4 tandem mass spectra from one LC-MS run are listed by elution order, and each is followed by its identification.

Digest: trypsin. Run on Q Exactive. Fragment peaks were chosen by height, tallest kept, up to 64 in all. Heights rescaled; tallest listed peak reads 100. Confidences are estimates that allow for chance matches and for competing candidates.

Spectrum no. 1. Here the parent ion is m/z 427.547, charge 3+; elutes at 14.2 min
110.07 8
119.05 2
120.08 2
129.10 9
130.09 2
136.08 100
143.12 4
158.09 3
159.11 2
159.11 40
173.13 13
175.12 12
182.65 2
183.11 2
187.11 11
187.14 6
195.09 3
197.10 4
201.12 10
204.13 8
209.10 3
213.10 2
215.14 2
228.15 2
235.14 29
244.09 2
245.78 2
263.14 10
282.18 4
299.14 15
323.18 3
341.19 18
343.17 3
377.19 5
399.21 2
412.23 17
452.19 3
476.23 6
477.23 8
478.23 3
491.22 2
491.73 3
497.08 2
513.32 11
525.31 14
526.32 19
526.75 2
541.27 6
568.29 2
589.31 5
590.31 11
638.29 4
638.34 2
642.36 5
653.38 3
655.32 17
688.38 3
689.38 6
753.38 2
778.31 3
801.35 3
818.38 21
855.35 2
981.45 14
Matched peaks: 110.07 -> immonium H, 129.10 -> y1-18, 130.09 -> y1-17, 136.08 -> immonium Y, 173.13 -> a2, 183.11 -> b2-18, 187.11 -> y2-17, 195.09 -> HG internal, 201.12 -> b2, 204.13 -> y2, 209.10 -> AH internal, 235.14 -> VY-28 internal, 244.09 -> NE internal, 263.14 -> VY internal, 282.18 -> b3-18, 323.18 -> y3-18, 341.19 -> y3, 412.23 -> y4, 452.19 -> NEAH internal, 491.22 -> y8^2, 491.73 -> y8^2 isotope, 541.27 -> y5, 638.29 -> y6-17, 655.32 -> y6, 801.35 -> y7-17, 818.38 -> y7, 981.45 -> y8
Peptide: ISVYYNEAHGK, 99%
Intensity explained: 60% | Cleavages seen: 8 of 10 | Stretches of unproven order: I1-S2, G10-K11

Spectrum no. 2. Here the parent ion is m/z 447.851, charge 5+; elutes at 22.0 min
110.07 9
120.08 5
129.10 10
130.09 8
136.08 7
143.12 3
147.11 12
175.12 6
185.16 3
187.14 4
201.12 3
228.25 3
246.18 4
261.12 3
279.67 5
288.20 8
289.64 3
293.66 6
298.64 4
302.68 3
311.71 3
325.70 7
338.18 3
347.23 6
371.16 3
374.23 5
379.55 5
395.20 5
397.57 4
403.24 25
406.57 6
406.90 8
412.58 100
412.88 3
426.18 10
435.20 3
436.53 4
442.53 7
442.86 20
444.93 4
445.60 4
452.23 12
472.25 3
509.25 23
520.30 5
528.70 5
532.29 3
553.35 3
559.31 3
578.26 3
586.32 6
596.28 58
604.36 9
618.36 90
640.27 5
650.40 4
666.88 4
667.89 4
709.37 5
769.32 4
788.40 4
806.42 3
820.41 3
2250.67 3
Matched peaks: 129.10 -> b2^2, 136.08 -> immonium Y, 175.12 -> y1, 201.12 -> SL internal, 289.64 -> y6-18^2, 293.66 -> b5^2, 298.64 -> y6^2, 338.18 -> y2, 379.55 -> b10^3, 395.20 -> y3, 412.58 -> b11^3, 435.20 -> y4-17, 444.93 -> b12^3, 452.23 -> y4, 509.25 -> y5, 520.30 -> b9^2, 578.26 -> y6-18, 586.32 -> b5, 596.28 -> y6, 618.36 -> b11^2, 650.40 -> PSLRPV internal, 666.88 -> b12^2, 709.37 -> y7, 788.40 -> y8-18, 806.42 -> y8
Peptide: KKEEAPSLRPVPPPISGGGYR, 99%
Intensity explained: 62% | Cleavages seen: 14 of 20 | Stretches of unproven order: E3-A5, P6-R9

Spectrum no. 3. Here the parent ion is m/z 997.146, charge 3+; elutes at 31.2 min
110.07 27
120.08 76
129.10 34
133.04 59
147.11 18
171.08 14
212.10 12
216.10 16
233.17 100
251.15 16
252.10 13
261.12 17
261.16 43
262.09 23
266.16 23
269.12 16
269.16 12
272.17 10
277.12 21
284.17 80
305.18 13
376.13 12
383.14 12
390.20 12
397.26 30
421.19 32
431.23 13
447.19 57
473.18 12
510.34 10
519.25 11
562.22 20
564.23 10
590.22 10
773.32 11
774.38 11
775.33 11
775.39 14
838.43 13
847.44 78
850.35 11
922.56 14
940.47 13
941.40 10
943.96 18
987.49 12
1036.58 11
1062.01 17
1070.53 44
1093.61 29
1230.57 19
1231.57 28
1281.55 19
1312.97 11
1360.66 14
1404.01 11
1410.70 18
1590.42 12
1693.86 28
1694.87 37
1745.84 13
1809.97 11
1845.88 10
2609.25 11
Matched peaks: 110.07 -> immonium H, 120.08 -> immonium F, 129.10 -> y1-18, 133.04 -> immonium C(cam), 147.11 -> y1, 212.10 -> PN internal, 216.10 -> NT internal, 233.17 -> a2, 251.15 -> IH internal, 261.12 -> PY internal, 261.16 -> b2, 262.09 -> C(+57.02)T internal, 266.16 -> y2-18, 284.17 -> y2, 376.13 -> NTC(+57.02) internal, 397.26 -> y3, 421.19 -> b3, 447.19 -> DPYA internal, 473.18 -> PNTC(+57.02) internal, 510.34 -> y4, 838.43 -> y16-18^2, 847.44 -> y16^2, 940.47 -> y18^2, 1036.58 -> y10, 1062.01 -> y20-17^2, 1070.53 -> y20^2, 1093.61 -> y11, 1693.86 -> y16, 1694.87 -> y16 isotope
Peptide: FLC(+57.02)TGGVDPYADPNTC(+57.02)KGDSGGPLIIHK, 90%
Intensity explained: 67% | Cleavages seen: 11 of 27 | Stretches of unproven order: F1-L2, T4-D8, P9-Y10, A11-D12, P13-K17, D19-L24

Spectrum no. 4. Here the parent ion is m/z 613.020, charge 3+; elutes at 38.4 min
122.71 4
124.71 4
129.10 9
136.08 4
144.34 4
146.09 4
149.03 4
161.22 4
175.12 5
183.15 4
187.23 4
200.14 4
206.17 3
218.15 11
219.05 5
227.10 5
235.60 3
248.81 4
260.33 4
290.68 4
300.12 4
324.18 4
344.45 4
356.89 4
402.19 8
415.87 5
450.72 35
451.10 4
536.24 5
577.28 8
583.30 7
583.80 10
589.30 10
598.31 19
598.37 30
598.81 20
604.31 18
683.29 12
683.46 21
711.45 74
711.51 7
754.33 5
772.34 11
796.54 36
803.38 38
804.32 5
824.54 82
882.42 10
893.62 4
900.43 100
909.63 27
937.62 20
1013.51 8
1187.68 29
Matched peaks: 129.10 -> y1-18, 200.14 -> y2-18, 218.15 -> y2, 227.10 -> PE internal, 290.68 -> b6-18^2, 402.19 -> y7^2, 450.72 -> y8^2, 577.28 -> y5, 598.37 -> b6, 683.29 -> PPETEE internal, 683.46 -> a7, 711.45 -> b7, 796.54 -> a8, 803.38 -> y7, 824.54 -> b8, 882.42 -> y8-18, 900.43 -> y8, 909.63 -> a9, 937.62 -> b9, 1013.51 -> y9
Peptide: RGIISALLLPPETEEAK, 90%
Intensity explained: 70% | Cleavages seen: 7 of 16 | Stretches of unproven order: R1-A6, P11-E12, T13-E15, A16-K17